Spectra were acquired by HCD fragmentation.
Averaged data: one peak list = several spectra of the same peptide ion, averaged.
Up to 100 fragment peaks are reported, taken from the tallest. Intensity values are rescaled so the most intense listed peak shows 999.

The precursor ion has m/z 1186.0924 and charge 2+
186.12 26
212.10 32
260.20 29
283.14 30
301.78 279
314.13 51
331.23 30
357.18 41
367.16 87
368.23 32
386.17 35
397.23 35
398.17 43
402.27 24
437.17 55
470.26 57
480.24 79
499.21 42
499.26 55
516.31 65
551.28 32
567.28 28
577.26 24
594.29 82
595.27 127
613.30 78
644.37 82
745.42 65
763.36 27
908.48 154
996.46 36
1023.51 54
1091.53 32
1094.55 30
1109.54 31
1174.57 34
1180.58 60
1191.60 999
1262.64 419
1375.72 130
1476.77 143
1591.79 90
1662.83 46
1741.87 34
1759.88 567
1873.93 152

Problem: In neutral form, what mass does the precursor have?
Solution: Subtract 1.00728 from the m/z and multiply the result by 2: 2370.170 Da.

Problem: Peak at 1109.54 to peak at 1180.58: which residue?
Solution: Difference 71.04, in line with alanine (A) (residue mass 71.04).

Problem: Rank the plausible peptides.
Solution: TDPALNPADTLAPADYTGANAALK (99%)

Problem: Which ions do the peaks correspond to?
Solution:
y2: 260.20
y3: 331.23
y4: 402.27
y5: 516.31
y7: 644.37
y8: 745.42
y9: 908.48
y10: 1023.51
y11: 1094.55
y12: 1191.60
y13: 1262.64
y14: 1375.72
y15: 1476.77
y16: 1591.79
y17: 1662.83
y18: 1759.88
y19: 1873.93
b3: 314.13
b10: 996.46
b11: 1109.54
b12: 1180.58
y12-NH3: 1174.57
y18-H2O: 1741.87
b4-H2O: 367.16
b5-H2O: 480.24
b6-H2O: 594.29
b6-NH3: 595.27
b8-NH3: 763.36
b11-H2O: 1091.53
int(NP): 212.10
int(NPA): 283.14
int(NPAD): 398.17
int(DYTG): 437.17

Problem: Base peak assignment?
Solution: The peak at m/z 1191.60 is y12: the last 12 residues (PADYTGANAALK), charge 1+.

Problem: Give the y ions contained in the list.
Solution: y2, y3, y4, y5, y7, y8, y9, y10, y11, y12, y13, y14, y15, y16, y17, y18 and y19.